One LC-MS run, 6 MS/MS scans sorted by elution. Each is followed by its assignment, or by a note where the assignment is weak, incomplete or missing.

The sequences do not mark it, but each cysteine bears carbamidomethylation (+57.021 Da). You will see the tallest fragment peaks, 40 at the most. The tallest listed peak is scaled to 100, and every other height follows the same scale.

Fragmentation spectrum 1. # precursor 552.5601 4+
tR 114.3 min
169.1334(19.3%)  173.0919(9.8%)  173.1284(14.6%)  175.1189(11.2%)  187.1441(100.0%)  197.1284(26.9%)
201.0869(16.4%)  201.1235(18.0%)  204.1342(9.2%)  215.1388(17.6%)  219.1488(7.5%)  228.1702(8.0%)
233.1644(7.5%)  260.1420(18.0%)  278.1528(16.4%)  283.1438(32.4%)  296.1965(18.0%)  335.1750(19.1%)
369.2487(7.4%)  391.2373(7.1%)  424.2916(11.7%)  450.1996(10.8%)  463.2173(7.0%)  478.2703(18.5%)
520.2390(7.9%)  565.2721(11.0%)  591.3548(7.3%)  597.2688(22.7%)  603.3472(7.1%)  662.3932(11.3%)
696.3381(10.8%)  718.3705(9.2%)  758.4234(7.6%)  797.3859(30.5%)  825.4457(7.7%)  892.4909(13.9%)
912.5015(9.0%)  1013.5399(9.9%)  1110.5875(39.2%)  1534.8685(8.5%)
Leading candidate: TLAEMKPVVKPTSYAISLMK
Conf.: firm
Not ruled out: none
Peak identities: 173.09 (int(AE-28)), 173.13 (int(IS-28)), 187.14 (a2), 197.13 (b2-18), 201.09 (int(AE)), 201.12 (int(IS)), 215.14 (b2), 228.17 (int(VK)), 260.14 (y2-18), 278.15 (y2), 296.20 (int(PVV)), 391.24 (y3), 424.29 (int(KPVV)), 478.27 (y4), 520.24 (int(PTSYA)), 591.35 (y5), 662.39 (y6), 758.42 (y14-18^2), 825.45 (y7), 912.50 (y8), 1013.54 (y9), 1110.59 (y10)

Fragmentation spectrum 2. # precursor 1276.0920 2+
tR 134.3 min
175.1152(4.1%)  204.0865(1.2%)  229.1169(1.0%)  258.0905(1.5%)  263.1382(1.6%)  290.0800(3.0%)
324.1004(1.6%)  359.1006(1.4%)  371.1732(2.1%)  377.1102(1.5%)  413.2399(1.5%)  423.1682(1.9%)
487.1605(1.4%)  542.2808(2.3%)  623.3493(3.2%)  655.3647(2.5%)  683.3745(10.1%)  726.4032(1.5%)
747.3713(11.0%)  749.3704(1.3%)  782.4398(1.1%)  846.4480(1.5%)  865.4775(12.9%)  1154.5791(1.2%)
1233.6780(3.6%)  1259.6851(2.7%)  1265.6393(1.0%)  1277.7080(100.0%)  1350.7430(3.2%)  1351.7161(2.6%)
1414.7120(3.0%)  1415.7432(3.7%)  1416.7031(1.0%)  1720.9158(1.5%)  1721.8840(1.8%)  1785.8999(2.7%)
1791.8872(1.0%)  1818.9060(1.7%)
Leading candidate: VYCESQPCLPVGLSDVPGEAM(+15.99)VK
Conf.: tentative
Not ruled out: none
Peak identities: 263.14 (b2), 423.17 (b3), 683.37 (y7-64), 747.37 (y7), 782.44 (y8-64), 846.45 (y8), 1414.71 (y14)

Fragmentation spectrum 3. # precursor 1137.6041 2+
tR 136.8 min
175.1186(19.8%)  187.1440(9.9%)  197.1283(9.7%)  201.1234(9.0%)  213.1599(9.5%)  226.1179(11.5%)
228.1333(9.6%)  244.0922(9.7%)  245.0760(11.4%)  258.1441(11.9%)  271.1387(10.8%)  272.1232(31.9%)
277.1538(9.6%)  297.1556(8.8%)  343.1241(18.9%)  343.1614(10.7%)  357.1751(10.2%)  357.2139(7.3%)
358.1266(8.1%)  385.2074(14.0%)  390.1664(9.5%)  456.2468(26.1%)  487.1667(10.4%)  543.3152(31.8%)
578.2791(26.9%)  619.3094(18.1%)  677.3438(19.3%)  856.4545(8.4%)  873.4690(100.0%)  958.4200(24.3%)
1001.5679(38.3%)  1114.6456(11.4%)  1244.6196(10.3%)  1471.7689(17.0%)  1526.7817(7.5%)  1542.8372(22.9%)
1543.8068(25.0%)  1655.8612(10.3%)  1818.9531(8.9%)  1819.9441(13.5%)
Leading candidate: GDVLAYIANNEIKPVVSSQEK
Conf.: firm
Not ruled out: none
Peak identities: 197.13 (int(PV)), 213.16 (int(VL)), 244.09 (int(NE)), 258.14 (y2-18), 272.12 (b3), 277.15 (int(YI)), 357.18 (int(NEI)), 357.21 (a4), 385.21 (b4), 456.25 (b5), 578.28 (y5), 619.31 (b6), 677.34 (y6), 856.45 (y8-17), 873.47 (y8), 1001.57 (y9), 1114.65 (y10), 1471.77 (y13), 1542.84 (y14), 1818.95 (y16), 1819.94 (y16 isotope)

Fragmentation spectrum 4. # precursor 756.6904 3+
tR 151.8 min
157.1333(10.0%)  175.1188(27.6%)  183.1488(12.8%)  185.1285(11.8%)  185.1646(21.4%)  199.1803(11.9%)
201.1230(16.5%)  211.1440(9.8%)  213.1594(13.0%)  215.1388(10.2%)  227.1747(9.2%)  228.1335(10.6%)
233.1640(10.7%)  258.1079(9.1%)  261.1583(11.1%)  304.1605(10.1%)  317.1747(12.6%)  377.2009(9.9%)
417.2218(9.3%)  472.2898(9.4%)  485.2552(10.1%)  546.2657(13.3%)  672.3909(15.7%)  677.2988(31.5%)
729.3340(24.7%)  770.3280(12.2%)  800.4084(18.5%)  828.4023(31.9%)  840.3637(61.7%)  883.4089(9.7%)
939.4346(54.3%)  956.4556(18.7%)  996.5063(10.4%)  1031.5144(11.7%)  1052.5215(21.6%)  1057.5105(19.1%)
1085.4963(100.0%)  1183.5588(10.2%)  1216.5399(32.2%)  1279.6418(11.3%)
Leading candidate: RPVSECVQEMIVYMEQNR
Conf.: firm
Not ruled out: none
Peak identities: 175.12 (y1), 185.16 (int(IV-28)), 213.16 (int(IV)), 228.13 (int(VQ)), 258.11 (int(QE)), 417.22 (y3), 546.27 (y4), 677.30 (y5), 729.33 (b6), 800.41 (a7), 828.40 (b7), 840.36 (y6), 939.43 (y7), 956.46 (b8), 1052.52 (y8), 1057.51 (a9), 1085.50 (b9), 1183.56 (y9), 1216.54 (b10)

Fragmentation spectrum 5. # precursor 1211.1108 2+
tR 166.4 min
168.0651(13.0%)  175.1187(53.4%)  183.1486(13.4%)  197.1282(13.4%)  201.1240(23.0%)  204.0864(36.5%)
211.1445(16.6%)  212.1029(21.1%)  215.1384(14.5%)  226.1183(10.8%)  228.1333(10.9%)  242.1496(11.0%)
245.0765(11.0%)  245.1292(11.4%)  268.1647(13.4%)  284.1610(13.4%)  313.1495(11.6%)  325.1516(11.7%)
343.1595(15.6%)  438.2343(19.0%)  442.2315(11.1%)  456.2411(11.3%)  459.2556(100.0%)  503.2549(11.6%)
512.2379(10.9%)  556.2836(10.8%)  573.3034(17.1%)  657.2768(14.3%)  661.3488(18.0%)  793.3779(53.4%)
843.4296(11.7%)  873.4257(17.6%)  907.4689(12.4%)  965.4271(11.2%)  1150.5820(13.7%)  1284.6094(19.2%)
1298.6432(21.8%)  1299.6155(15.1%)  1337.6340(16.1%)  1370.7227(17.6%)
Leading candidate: LSTATIAVQGSGWGWLGYNPNTK
Conf.: tentative
Not ruled out: none
Peak identities: 201.12 (b2), 284.16 (b3-18), 313.15 (int(PNT)), 442.23 (y4-17), 456.24 (b5-18), 459.26 (y4), 556.28 (y5-17), 573.30 (y5), 793.38 (y7), 873.43 (y16-18^2)

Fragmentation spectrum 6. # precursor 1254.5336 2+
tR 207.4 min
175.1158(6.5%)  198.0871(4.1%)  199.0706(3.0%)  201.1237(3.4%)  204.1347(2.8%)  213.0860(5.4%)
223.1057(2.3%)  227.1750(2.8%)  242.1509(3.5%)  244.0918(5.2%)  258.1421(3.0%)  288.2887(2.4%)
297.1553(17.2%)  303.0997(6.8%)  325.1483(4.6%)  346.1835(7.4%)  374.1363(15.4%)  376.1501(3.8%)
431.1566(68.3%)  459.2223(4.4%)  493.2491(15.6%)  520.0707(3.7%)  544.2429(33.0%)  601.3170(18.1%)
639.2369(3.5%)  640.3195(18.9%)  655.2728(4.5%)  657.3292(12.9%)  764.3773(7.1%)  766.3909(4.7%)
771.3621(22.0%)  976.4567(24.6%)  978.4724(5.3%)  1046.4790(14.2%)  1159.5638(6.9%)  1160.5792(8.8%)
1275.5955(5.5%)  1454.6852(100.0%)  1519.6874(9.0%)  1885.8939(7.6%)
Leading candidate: EGGVESGGMADPM(+15.99)DIFQMFFGGGR
Conf.: tentative
Not ruled out: EGGVESGGM(+15.99)ADPMDIFQMFFGGGR (speculative)
Same sequence; the site is what is uncertain.
Peak identities for the leading candidate: 175.12 (y1), 244.09 (b3), 325.15 (b4-18), 346.18 (y4), 376.15 (int(M(+15.99)DI)), 431.16 (int(ADPM(+15.99))), 493.25 (y5), 640.32 (y6), 655.27 (b8-18), 771.36 (y7), 1046.48 (y9), 1159.56 (y10), 1454.69 (y13-64)

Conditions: Species of origin: Schistosoma mansoni. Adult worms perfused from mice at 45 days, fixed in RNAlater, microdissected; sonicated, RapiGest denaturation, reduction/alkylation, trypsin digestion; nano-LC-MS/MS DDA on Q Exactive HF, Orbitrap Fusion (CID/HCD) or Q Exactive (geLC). Recorded for this sample: material: male head; time: adult, 45 days after mouse infection; sex: male. enzyme=trypsin.